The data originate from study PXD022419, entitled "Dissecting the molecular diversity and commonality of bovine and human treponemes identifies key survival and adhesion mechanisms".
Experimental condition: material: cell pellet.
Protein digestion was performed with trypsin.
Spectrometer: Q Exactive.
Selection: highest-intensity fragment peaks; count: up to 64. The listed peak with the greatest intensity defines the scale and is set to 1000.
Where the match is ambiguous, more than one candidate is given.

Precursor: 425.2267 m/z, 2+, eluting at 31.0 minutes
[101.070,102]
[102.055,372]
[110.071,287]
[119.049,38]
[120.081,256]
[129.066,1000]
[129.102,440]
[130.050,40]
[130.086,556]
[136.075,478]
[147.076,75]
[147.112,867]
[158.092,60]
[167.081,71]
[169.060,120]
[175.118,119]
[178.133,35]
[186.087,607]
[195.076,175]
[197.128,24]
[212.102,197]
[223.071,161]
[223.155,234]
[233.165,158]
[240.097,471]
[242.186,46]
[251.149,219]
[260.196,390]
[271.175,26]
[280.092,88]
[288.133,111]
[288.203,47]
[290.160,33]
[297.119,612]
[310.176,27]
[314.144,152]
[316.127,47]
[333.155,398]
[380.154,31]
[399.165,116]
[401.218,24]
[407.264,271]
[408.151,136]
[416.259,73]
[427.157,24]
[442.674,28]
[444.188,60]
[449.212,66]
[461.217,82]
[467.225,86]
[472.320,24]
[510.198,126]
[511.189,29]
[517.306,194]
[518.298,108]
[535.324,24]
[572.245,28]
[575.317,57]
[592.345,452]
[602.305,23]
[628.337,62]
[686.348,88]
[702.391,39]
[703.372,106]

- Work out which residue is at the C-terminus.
  Lysine, i.e. K.

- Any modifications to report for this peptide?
  None to report.

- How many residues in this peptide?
  It contains 7 residues.

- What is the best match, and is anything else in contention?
  1. EQGQFLK (0.99)

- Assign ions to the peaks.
  101.070 = immonium Q, 102.055 = a1, 120.081 = immonium F, 129.102 = y1-H2O, 130.086 = y1-NH3, 147.112 = y1, 240.097 = b2-H2O, 242.186 = y2-H2O, 260.196 = y2, 297.119 = b3-H2O, 314.144 = int(QGQ), 333.155 = int(GQF), 407.264 = y3, 461.217 = int(QGQF), 518.298 = y4-NH3, 535.324 = y4, 572.245 = b5-H2O, 575.317 = y5-NH3, 592.345 = y5, 703.372 = y6-NH3

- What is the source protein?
  Uncharacterized protein (HMPREF9195_00673, A0AA87NUT8, Treponema medium), residues 5 to 11.